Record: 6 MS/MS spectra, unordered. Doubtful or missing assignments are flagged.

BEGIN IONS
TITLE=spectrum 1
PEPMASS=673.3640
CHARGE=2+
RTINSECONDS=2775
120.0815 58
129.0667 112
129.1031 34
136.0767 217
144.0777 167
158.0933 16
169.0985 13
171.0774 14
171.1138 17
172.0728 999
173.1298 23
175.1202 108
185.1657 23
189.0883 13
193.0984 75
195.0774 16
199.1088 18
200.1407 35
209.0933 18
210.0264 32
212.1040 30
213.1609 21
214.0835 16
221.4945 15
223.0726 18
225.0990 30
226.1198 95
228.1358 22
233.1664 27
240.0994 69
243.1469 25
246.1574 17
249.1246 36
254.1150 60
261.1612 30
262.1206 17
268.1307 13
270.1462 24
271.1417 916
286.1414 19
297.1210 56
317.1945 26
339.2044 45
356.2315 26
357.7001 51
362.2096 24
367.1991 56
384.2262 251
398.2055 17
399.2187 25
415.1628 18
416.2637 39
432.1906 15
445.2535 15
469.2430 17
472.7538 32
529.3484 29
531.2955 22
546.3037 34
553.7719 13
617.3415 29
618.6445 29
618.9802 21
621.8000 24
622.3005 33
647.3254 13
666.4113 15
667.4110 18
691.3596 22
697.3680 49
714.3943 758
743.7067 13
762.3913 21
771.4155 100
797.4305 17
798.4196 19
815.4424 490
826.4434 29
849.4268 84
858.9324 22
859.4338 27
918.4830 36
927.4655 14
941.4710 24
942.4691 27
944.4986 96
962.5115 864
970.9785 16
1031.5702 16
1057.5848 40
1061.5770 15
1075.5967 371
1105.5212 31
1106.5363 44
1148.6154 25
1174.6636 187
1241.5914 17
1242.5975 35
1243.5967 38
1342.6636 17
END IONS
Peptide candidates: {"[+43.0058]-QVLFTPATQAAR": "good, 90%"}
PTMs: carbamylation on the N-terminus | Error: -1.2 ppm | Bonds covered: 11 of 11
Fragment matches: y1 (175.1202), y2 (246.1574), y3 (317.1945), y4 (445.2535), y5 (546.3037), y6 (617.3415), y7 (714.3943), y7++ (357.7001), y8 (815.4424), y9 (962.5115), y10 (1075.5967), y11 (1174.6636), b1 (172.0728), b2 (271.1417), b3 (384.2262), b4 (531.2955), y1-NH3 (158.0933), y7-NH3 (697.3680), y8-H2O (797.4305), y8-NH3 (798.4196), y8-H2O++ (399.2187), y9-H2O (944.4986), y9-H2O++ (472.7538), y10-H2O (1057.5848), b2-NH3 (254.1150), b3-NH3 (367.1991), a1 (144.0777), a2 (243.1469), a3 (356.2315), internal PA (169.0985), internal TP-CO (171.1138), internal VL-CO (185.1657), internal TP (199.1088), internal VL (213.1609), internal LF-CO (233.1664), internal FT (249.1246), internal LF (261.1612), internal TPA (270.1462), internal LFT (362.2096), internal PATQ (398.2055), internal PATQA (469.2430), imm. F (120.0815)

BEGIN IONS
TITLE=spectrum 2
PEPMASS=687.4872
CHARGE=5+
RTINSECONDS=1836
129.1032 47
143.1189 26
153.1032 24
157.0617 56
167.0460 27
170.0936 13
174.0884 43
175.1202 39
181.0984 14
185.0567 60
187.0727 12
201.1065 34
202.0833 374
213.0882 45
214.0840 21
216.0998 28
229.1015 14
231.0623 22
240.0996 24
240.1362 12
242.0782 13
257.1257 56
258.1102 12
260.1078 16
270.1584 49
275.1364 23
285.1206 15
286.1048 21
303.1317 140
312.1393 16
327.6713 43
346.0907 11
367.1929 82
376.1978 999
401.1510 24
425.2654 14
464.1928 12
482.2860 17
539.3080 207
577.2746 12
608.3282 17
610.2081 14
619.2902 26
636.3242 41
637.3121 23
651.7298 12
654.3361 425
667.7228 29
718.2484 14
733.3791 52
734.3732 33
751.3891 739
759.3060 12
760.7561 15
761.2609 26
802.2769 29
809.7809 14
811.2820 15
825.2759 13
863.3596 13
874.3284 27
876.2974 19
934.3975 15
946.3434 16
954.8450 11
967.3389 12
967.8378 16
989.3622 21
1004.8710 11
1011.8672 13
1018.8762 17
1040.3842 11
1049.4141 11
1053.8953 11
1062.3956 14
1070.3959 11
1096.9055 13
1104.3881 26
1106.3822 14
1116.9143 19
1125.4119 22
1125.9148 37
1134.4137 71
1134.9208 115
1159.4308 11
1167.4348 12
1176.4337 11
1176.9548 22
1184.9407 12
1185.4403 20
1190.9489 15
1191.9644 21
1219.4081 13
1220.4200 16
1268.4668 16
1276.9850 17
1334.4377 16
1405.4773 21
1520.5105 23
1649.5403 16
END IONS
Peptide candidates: {"SNTPMGDKDDDDDDDADEKMQSSGIPN[+0.9840]GGHIR": "good, 90%"}
PTMs: deamidation on N27 | Error: +1.2 ppm | Bonds covered: 10 of 31
Fragment matches: y1 (175.1202), y3 (425.2654), y4 (482.2860), y5 (539.3080), y5++ (270.1584), y6 (654.3361), y6++ (327.6713), y7 (751.3891), y7++ (376.1978), b2 (202.0833), b3 (303.1317), b19++ (1040.3842), b30+++ (1049.4141), y6-NH3 (637.3121), b2-NH3 (185.0567), b3-H2O (285.1206), b3-NH3 (286.1048), b11-NH3 (1159.4308), b15-H2O++ (809.7809), b18-H2O++ (967.3389), b20-H2O++ (1096.9055), a2 (174.0884), a3 (275.1364), internal DA (187.0727), internal PM-CO (201.1065), internal PN[+0.9840] (213.0882), internal NT (216.0998), internal PM (229.1015), internal DD (231.0623), internal MQ (260.1078), internal DDD (346.0907), internal PMGD (401.1510), internal PN[+0.9840]GGH (464.1928), internal PN[+0.9840]GGHI (577.2746), b18-H2O++ isotope (967.8378)

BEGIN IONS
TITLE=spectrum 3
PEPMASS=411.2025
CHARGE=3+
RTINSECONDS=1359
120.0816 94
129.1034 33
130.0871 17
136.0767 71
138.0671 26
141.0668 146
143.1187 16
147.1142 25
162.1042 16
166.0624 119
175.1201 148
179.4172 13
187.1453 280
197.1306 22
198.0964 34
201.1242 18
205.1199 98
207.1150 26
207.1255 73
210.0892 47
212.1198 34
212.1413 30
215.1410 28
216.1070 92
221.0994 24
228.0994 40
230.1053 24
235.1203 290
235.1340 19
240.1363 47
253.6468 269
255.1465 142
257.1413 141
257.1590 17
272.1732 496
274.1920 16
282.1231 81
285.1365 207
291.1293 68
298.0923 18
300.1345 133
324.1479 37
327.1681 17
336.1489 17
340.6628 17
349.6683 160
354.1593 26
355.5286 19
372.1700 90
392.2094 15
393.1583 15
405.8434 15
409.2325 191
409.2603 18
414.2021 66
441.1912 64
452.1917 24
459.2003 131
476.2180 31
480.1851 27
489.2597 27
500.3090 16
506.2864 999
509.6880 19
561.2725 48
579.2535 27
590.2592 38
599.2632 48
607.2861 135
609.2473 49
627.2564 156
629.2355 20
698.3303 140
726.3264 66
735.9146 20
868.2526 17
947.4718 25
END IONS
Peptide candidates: {"HFSSD[-18.0106]AVPHPR": "tentative, 60%", "HFSS[-18.0106]DAVPHPR": "speculative, 15%", "HFS[-18.0106]SDAVPHPR": "speculative, 10%"}
Fragment matches for the first candidate: y1 (175.1201), y2 (272.1732), y3 (409.2325), y3++ (205.1199), y4 (506.2864), y4++ (253.6468), y9 (947.4718), b2 (285.1365), b3 (372.1700), b4 (459.2003), b4++ (230.1053), b6 (627.2564), b7 (726.3264), y2-NH3 (255.1465), y3-NH3 (392.2094), y4-NH3 (489.2597), b3-H2O (354.1593), b4-H2O (441.1912), b4-H2O++ (221.0994), b6-H2O (609.2473), a2 (257.1413), a6 (599.2632), a7 (698.3303), internal VP (197.1306), internal PH-CO (207.1255), internal PH (235.1203), imm. F (120.0816)

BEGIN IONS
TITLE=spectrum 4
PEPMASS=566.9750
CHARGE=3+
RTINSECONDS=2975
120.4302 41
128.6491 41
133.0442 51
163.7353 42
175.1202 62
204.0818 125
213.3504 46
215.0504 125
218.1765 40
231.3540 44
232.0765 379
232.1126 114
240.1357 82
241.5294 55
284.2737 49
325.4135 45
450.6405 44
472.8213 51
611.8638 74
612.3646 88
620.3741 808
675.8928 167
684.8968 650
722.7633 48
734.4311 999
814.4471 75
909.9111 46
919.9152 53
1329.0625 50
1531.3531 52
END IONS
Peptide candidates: {"AC[+57.0215]VEPVRLQAWLTR": "good, 90%"}
PTMs: carbamidomethylation on C2 | Error: -0.2 ppm | Bonds covered: 5 of 13
Fragment matches: y1 (175.1202), y10++ (620.3741), y11++ (684.8968), y12++ (734.4311), y13++ (814.4471), b2 (232.0765), y10-NH3++ (611.8638), y11-H2O++ (675.8928), a2 (204.0818), imm. C(cam) (133.0442), y10-NH3++ isotope (612.3646)

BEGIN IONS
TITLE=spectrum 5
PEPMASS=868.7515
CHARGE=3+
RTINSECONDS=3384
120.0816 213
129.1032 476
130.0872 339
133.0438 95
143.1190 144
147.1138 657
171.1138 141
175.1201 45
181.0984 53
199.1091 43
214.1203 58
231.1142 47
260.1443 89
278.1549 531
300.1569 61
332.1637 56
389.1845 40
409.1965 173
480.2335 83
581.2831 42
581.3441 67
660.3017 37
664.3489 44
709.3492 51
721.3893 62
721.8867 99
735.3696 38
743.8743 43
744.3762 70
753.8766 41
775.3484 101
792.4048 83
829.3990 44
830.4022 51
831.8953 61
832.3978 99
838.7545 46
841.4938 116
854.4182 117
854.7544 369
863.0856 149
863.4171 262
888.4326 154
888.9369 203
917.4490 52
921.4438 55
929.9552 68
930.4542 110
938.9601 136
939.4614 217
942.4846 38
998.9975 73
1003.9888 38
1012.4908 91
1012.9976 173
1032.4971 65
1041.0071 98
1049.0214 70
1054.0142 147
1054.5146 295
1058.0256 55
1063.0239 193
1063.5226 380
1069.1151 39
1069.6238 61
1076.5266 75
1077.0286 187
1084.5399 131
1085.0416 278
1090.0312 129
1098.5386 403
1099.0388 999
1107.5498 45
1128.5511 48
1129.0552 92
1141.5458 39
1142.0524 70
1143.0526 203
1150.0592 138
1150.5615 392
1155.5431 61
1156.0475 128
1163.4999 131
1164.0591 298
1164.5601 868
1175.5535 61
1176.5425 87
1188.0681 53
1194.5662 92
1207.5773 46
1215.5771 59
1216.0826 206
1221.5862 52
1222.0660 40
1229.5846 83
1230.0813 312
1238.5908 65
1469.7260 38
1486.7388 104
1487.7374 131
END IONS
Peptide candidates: no peptide assigned

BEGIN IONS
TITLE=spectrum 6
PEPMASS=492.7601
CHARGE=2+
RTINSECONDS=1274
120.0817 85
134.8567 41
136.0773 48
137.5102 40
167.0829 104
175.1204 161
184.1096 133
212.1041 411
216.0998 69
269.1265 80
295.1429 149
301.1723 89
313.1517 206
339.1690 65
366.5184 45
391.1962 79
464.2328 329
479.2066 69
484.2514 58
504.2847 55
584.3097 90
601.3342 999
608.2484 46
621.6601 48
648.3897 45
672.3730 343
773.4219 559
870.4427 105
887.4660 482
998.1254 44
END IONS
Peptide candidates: {"PNTAPLSER": "firm, 99%"}
PTMs: none | Error: +2.1 ppm | Bonds covered: 7 of 8
Fragment matches: y1 (175.1204), y3 (391.1962), y4 (504.2847), y5 (601.3342), y5++ (301.1723), y6 (672.3730), y7 (773.4219), y8 (887.4660), b2 (212.1041), b3 (313.1517), y5-NH3 (584.3097), y8-NH3 (870.4427), b3-H2O (295.1429), a2 (184.1096), p-NH3++ (484.2514), internal NT (216.0998)

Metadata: Peptides were produced with trypsin as the protease. The instrument in this experiment was Orbitrap Exploris 480; ions were fragmented by HCD.